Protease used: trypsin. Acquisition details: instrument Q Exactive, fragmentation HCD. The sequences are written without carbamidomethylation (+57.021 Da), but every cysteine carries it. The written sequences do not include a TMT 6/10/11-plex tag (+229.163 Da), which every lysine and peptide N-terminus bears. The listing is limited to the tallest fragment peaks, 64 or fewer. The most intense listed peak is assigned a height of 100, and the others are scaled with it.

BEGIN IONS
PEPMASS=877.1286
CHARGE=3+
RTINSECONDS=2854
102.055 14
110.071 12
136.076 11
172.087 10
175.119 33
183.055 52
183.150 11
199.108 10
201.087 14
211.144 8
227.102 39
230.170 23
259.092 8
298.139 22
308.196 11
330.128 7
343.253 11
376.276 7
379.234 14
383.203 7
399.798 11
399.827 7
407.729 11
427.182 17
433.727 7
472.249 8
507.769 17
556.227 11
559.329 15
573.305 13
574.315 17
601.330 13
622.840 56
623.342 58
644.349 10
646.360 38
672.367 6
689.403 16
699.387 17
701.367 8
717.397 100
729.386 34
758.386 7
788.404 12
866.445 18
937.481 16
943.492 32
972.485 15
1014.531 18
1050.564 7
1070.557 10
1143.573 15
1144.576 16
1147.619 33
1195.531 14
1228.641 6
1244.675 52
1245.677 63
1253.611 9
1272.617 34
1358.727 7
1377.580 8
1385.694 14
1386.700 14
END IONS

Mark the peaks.
717.397 → b5
1245.677 → y12 iso1
623.342 → y12 2+ iso1
622.840 → y12 2+
1244.675 → y12
227.102 → internal-PE
646.360 → b4
1272.617 → b10
729.386 → y7
175.119 → y1
1147.619 → y11
943.492 → b7
230.170 → intact tag
298.139 → internal-APE
1014.531 → b8
866.445 → y8
574.315 → y11 2+
699.387 → b5-H2O
427.182 → internal-PEAE
689.403 → a5
937.481 → y9
1144.576 → b9 iso1
559.329 → b3
1143.573 → b9
1386.700 → b11 iso1
201.087 → internal-EA
1385.694 → b11
102.055 → imm. E
379.234 → internal-PPIA
601.330 → y5
110.071 → imm. H
308.196 → internal-LPP
183.150 → internal-LP-CO
343.253 → b1
556.227 → internal-PEAEE
199.108 → internal-PE-CO
211.144 → internal-LP
259.092 → internal-EE
330.128 → internal-EAE
433.727 → y8 2+
1050.564 → y10
672.367 → y6

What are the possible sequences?
ISESAPEAEELPPIAHGAPITDR
Conf.: almost certain, 99%